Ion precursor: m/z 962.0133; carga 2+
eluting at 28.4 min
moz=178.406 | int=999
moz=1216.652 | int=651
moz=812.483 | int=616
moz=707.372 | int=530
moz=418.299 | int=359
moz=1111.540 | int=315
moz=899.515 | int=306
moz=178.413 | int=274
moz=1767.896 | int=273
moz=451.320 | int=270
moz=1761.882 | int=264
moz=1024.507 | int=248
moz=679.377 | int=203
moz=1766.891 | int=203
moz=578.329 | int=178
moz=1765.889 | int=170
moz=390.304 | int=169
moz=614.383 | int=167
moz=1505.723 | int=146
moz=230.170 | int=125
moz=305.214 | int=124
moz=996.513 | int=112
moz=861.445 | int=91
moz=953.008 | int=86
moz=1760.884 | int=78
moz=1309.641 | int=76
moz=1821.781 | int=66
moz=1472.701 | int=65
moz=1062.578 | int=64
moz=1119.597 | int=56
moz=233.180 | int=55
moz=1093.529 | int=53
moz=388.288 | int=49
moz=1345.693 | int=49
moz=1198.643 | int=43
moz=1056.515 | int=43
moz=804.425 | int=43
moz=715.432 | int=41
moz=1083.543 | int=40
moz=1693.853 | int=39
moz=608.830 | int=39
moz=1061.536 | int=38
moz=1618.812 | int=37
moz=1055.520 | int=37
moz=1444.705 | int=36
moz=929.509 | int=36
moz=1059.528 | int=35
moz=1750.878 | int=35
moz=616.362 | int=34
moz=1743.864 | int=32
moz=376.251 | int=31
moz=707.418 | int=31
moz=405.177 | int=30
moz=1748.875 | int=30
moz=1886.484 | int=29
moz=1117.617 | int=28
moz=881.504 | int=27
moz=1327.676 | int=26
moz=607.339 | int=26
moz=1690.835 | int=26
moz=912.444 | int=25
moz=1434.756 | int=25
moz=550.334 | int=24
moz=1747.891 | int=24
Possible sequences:
* [+304.2071]-IC[+57.0215]EPGYSPTYK[+304.2071], confident
Modified residues: a TMTpro tag on the N-terminus, carbamidomethylation on C2 and a TMTpro tag on K11
Formula: C75[13C]14H137N15[15N]4O25S
Theoretical neutral mass: 1922.0105 Da
Error: +0.8 ppm
Matched intensity: 62%
Bonds covered: 10 of 10
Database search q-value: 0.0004
Protein: Cathepsin B (CTSB, P07858)
Residues the ladder does not order: none
Explained peaks:
  305.214 whole tag
  390.304 a1
  405.177 PGYS internal
  418.299 b1
  451.320 y1
  550.334 a2
  578.329 b2
  608.830 y8++
  614.383 y2
  679.377 a3
  707.372 b3
  715.432 y3
  804.425 b4
  812.483 y4
  861.445 b5
  881.504 y5-H2O
  899.515 y5
  953.008 precursor-H2O++
  996.513 a6
  1024.507 b6
  1062.578 y6
  1083.543 a7
  1093.529 b7-H2O
  1111.540 b7
  1119.597 y7
  1198.643 y8-H2O
  1216.652 y8
  1309.641 b9
  1327.676 y9-H2O
  1345.693 y9
  1444.705 a10
  1472.701 b10
  1505.723 y10

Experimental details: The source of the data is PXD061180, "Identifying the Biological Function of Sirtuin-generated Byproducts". Sample from Homo sapiens. Conditions of this sample: strain: HCT116; material: cell lysate; extract: soluble fraction after 48-58 °C heat gradient; multiplexed treatments: water control, O-acetyl-ADP-ribose, ADP-ribose, nicotinamide, NAD, AMP (1 mM each). Digestion of the proteins employed trypsin. Tandem mass spectra were obtained on Orbitrap Fusion Lumos by means of HCD fragmentation.